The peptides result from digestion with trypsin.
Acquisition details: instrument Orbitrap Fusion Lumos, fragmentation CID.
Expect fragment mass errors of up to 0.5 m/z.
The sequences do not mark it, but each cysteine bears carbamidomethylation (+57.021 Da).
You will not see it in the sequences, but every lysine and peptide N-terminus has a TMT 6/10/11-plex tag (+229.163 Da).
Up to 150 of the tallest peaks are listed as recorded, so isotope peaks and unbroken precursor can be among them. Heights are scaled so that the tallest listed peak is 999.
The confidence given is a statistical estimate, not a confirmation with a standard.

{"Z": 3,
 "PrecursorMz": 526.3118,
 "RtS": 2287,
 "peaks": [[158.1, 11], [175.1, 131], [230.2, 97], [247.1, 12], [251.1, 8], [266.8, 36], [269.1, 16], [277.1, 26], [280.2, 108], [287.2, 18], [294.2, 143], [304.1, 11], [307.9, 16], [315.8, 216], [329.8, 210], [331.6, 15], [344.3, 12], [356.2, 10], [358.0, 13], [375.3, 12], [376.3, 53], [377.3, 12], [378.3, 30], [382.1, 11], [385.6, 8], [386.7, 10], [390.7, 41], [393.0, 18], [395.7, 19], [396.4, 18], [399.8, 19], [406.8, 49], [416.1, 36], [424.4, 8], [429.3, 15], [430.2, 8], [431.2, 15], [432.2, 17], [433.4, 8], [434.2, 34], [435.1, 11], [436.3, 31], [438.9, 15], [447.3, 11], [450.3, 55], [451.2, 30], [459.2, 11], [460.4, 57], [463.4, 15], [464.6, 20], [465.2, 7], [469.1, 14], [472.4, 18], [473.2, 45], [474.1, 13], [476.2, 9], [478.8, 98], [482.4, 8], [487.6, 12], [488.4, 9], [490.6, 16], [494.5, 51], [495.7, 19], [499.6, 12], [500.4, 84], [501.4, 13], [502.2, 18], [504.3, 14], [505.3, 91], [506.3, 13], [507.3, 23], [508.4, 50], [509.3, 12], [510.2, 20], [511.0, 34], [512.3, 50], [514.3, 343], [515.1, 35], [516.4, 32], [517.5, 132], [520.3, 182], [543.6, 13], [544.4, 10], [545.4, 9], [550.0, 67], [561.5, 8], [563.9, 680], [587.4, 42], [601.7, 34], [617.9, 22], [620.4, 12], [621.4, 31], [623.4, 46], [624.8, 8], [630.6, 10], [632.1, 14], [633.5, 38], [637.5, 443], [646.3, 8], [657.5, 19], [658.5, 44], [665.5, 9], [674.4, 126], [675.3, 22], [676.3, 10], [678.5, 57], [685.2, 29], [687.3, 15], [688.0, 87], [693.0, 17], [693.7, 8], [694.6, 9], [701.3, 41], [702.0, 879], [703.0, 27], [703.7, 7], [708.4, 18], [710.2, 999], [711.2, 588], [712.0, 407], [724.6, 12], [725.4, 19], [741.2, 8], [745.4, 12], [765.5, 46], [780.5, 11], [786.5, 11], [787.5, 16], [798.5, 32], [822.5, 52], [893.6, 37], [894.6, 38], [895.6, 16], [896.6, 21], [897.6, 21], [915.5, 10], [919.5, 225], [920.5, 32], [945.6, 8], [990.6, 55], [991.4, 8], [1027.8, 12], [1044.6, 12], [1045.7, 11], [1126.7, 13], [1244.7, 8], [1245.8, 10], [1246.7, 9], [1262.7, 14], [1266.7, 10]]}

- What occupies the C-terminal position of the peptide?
  Arginine, symbol R.

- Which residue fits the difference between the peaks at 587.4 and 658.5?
  A gap of 71.1 fits alanine (A), residue mass 71.0.

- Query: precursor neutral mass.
  1575.914 Da, where the mass equals 3 times (m/z − 1.00728).

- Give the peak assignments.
  175.1 y1+
294.2 b1++
329.8 b2++
378.3 b3++
406.8 b4++
434.2 y3-NH3+
435.1 y3-NH3+ isotope
450.3 b5++
460.4 y9++
478.8 b6++
505.3 b7-H2O++
514.3 b7++
520.3 p-H2O+++
563.9 b8++
587.4 b1+
621.4 y5+
637.5 b9++
658.5 b2+
678.5 y6+
702.0 b10++
765.5 y7+
822.5 y8+
919.5 y9+
920.5 y9+ isotope
990.6 y10+
991.4 y10+ isotope

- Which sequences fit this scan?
  1. KAPGSGAVFER: 99%

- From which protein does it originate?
  Centrosomal protein of 85 kDa (CEP85, Q6P2H3), residues 227 to 237.